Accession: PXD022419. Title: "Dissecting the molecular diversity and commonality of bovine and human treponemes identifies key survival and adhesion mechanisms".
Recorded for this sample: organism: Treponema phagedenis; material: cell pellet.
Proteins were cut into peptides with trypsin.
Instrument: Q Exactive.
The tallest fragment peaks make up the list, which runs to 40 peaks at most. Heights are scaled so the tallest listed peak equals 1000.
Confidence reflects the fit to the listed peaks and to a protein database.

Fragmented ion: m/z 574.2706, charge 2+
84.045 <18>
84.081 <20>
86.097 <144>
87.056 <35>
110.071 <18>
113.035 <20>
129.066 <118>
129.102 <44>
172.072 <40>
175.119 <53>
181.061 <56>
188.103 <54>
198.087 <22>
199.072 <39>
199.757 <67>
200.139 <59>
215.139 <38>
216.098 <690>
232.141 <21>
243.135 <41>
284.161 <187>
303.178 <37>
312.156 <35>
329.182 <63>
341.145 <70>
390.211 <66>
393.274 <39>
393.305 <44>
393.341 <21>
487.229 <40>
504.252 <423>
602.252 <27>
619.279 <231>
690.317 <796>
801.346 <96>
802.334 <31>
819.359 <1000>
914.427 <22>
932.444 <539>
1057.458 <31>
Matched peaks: 819.359: y8; 690.317: y7; 216.098: b2; 932.444: y9; 504.252: y5; 619.279: y6; 86.097: immonium L/I; 129.066: int(AG); 801.346: y8-H2O; 390.211: y4; 329.182: b3; 188.103: a2; 175.119: y1; 243.135: int(IE); 487.229: y5-NH3; 199.072: b2-NH3; 215.139: int(IE-CO); 303.178: y3; 312.156: b3-NH3; 87.056: immonium N; 802.334: y8-NH3; 602.252: y6-NH3; 914.427: y9-H2O; 198.087: b2-H2O; 232.141: y2; 84.045: immonium E-H2O
Proposed sequence: TNIEADNSAGR (99%)
Elemental formula: C44H74N16O20 | Explained intensity: 87% | Bond coverage: 9 of 10 | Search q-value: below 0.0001 | Protein match: Flagellar biosynthetic protein FliP (fliP, A0A0B7H260) | Residues: 38-48 | Observed mass: 1146.527 Da | Order not fixed by the main ion series: T1-N2